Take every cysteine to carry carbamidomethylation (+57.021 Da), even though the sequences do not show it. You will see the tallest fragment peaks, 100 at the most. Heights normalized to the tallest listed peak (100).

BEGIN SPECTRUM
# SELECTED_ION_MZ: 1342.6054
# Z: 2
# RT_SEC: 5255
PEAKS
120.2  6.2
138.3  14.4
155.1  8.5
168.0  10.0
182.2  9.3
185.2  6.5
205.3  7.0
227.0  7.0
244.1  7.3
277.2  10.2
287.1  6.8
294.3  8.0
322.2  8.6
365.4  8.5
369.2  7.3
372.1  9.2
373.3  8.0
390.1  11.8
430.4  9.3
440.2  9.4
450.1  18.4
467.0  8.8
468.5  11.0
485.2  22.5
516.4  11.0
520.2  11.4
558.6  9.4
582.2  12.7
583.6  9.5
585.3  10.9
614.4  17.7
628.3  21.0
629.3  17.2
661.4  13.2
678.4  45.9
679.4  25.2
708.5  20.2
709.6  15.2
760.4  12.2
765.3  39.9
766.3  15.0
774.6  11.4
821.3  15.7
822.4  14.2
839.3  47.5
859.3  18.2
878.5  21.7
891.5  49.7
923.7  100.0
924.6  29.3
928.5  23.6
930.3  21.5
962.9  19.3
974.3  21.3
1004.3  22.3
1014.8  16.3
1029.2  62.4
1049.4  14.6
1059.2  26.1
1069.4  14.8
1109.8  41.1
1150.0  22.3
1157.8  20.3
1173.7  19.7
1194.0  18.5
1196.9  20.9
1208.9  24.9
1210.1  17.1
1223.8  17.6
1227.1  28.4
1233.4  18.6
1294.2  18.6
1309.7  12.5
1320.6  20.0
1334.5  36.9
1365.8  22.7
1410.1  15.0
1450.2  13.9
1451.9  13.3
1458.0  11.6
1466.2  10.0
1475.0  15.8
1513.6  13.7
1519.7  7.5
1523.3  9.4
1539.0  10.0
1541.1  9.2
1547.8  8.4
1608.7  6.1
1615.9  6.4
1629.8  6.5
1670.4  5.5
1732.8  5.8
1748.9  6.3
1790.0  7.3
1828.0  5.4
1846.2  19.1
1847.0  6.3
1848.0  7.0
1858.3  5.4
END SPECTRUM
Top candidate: GCSYCPNPPLSSPFELLSPSEAM[+15.9949]K (prob. 0.99)
Formula: C116H178N28O39S3
Theoretical neutral mass: 2683.1968 Da
Mass error: -0.2 ppm
Matched intensity: 33%
Cleavages seen: 10 of 23
Precursor neutral mass: 2683.196 Da
Order not shown by the fragments: G1-C5, P6-N7, P9-S11, P13-L16, P19-E21, M23-K24
Peak identities: 120.2 -> imm. F, 277.2 -> a3 or y2-NH3, 287.1 -> b3-H2O, 294.3 -> y2, 365.4 -> y3, 440.2 -> a4, 628.3 -> b5, 661.4 -> y6-NH3, 678.4 -> y6, 679.4 -> y6 iso1, 765.3 -> y7, 766.3 -> y7 iso1, 821.3 -> b7-H2O, 839.3 -> b7, 878.5 -> y8, 923.7 -> y17++, 1029.2 -> y19++, 1320.6 -> b12, 1334.5 -> precursor-NH3++, 1451.9 -> y13, 1748.9 -> y16, 1790.0 -> b16-NH3, 1828.0 -> y17-H2O

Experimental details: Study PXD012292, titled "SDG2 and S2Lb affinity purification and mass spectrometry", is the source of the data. Taxon: Arabidopsis thaliana. Affinity purification-mass spectrometry was used to identify proteins interacting with the Arabidopsis histone H3K4 methyltransferase SDG2 and the COMPASS-like subunit S2Lb. Immunoprecipitates from myc-SDG2 and S2Lb-GFP expressing seedlings were compared with wild-type seedling controls across biological replicates. Digestion enzyme: trypsin. The peptides were measured on Orbitrap Fusion. Fragment tolerance: 0.5 m/z.